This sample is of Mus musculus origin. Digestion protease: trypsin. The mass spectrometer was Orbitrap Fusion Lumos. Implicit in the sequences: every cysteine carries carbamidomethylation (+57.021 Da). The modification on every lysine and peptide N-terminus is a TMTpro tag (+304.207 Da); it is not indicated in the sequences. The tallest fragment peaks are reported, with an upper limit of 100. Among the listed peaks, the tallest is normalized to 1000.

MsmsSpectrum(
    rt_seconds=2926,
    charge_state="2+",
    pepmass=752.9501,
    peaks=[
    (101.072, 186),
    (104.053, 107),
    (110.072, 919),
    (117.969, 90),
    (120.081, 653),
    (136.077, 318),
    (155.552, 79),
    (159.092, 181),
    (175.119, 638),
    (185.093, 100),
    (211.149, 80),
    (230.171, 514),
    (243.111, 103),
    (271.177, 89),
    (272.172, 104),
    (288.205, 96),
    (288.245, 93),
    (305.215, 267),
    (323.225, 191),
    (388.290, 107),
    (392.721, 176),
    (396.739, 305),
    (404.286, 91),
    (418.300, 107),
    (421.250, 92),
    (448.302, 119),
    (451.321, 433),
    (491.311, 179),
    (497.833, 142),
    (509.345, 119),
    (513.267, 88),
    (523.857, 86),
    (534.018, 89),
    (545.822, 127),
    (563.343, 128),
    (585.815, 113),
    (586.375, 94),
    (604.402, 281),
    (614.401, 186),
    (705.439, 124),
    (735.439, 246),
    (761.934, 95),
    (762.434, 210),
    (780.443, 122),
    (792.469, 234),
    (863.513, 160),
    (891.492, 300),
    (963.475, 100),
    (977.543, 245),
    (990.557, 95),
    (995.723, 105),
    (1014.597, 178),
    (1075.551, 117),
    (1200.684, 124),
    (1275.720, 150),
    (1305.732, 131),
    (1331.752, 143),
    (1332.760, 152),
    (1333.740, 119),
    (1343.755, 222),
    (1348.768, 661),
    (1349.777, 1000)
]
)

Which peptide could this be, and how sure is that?
* WTLGEVQVLR - 0.99

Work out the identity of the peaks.
175.119: y1, 288.205: y2, 614.401: y5, 1014.597: y9, 891.492: b5, 990.557: b6, 271.177: y2-NH3, 101.072: imm Q, 159.092: imm W, 305.215: whole tag

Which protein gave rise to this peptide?
Protein FAM234A (Fam234a, Q8C0Z1), residues 365 to 374.

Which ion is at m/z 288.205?
m/z 288.205 is y2: the last 2 residues (LR), charge 1+.

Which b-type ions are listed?
b5 and b6.

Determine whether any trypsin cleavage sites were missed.
Missed sites: 0.